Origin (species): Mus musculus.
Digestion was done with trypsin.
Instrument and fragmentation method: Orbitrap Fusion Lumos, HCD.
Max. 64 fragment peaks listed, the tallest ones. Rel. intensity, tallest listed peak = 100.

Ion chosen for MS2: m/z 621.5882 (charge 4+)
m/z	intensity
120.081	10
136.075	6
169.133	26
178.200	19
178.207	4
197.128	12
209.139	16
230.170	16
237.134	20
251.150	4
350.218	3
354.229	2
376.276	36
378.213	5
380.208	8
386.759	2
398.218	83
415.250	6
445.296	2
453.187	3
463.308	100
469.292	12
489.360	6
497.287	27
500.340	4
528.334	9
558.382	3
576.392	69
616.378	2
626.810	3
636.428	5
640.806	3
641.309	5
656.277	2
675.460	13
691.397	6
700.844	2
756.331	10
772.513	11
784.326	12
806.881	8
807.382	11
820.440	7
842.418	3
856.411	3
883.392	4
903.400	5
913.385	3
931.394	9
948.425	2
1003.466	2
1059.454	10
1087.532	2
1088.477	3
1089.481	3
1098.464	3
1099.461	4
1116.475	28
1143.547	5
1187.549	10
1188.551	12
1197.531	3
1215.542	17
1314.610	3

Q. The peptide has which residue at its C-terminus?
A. K, lysine.

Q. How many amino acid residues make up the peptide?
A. Peptide length = 20 residues.

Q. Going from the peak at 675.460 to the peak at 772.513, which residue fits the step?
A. The spacing of 97.053 matches proline (P), whose residue mass is 97.053.

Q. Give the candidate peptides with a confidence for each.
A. FLHVPDTFEGHFQGVPVISK[TMT6plex]
Reliability: 99%

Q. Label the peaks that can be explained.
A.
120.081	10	immonium F
136.075	6	?
169.133	26	int VP-28
178.200	19	?
178.207	4	?
197.128	12	int VP
209.139	16	int HV-28
230.170	16	whole tag
237.134	20	int HV
251.150	4	int LH
350.218	3	int LHV
354.229	2	?
376.276	36	y1
378.213	5	?
380.208	8	b3-18
386.759	2	y5^2
398.218	83	b3
415.250	6	?
445.296	2	y2-18
453.187	3	?
463.308	100	y2
469.292	12	a4
489.360	6	?
497.287	27	b4
500.340	4	?
528.334	9	?
558.382	3	y3-18
576.392	69	y3
616.378	2	?
626.810	3	?
636.428	5	?
640.806	3	b11^2
641.309	5	b11^2 13C
656.277	2	?
675.460	13	y4
691.397	6	?
700.844	2	?
756.331	10	?
772.513	11	y5
784.326	12	?
806.881	8	b14^2
807.382	11	b14^2 13C
820.440	7	?
842.418	3	?
856.411	3	b15^2
883.392	4	?
903.400	5	?
913.385	3	?
931.394	9	?
948.425	2	?
1003.466	2	?
1059.454	10	?
1087.532	2	?
1088.477	3	?
1089.481	3	?
1098.464	3	?
1099.461	4	?
1116.475	28	?
1143.547	5	b10
1187.549	10	?
1188.551	12	?
1197.531	3	?
1215.542	17	?
1314.610	3	?

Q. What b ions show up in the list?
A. b3, b4, b10, b11, b14 and b15.

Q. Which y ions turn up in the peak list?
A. y1, y2, y3, y4 and y5.